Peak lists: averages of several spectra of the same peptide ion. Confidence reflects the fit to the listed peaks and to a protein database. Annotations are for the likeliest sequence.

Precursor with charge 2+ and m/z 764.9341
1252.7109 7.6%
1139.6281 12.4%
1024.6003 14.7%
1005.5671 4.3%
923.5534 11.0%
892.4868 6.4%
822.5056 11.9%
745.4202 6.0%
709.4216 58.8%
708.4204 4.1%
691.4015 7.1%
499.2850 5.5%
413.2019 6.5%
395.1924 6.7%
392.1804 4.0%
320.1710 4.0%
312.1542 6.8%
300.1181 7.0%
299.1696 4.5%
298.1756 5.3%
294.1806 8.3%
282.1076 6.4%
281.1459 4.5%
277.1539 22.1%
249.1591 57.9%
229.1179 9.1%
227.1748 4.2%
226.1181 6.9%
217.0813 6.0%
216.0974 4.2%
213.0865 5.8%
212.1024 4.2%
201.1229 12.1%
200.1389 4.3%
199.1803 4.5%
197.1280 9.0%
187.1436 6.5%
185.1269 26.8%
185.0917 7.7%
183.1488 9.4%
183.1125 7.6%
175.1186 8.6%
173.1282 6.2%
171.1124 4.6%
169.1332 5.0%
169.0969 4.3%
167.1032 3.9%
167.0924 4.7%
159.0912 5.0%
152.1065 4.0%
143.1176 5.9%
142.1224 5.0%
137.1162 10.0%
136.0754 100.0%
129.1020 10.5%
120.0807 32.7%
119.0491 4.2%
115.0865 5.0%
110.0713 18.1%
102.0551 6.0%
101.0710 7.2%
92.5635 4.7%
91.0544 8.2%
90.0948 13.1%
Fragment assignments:
185.13,y1
299.17,y2
499.29,y4
709.42,y6
822.51,y7
923.55,y8
1024.60,y9
1139.63,y10
1252.71,y11
277.15,b2
249.16,a2
173.13,internal-TV-CO
183.11,internal-TV-H2O
201.12,internal-TV
217.08,internal-DT
229.12,internal-LD
392.18,internal-YLD
136.08,Imm-Y
Interpretation: LYLDTTLPLTVNR[Label:13C(6)15N(4)] - 99%
Modifications: a heavy SILAC label on R13
Molecular formula: C63[13C]6H115N13[15N]4O21
Calculated mass: 1527.8536 Da
Intensity explained: 54%
Bonds covered: 9 of 12
Residues whose order the peaks leave open: L1-Y2, P8-L9, T10-V11

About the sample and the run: The specimen is from Escherichia coli. Fragmentation technique: HCD.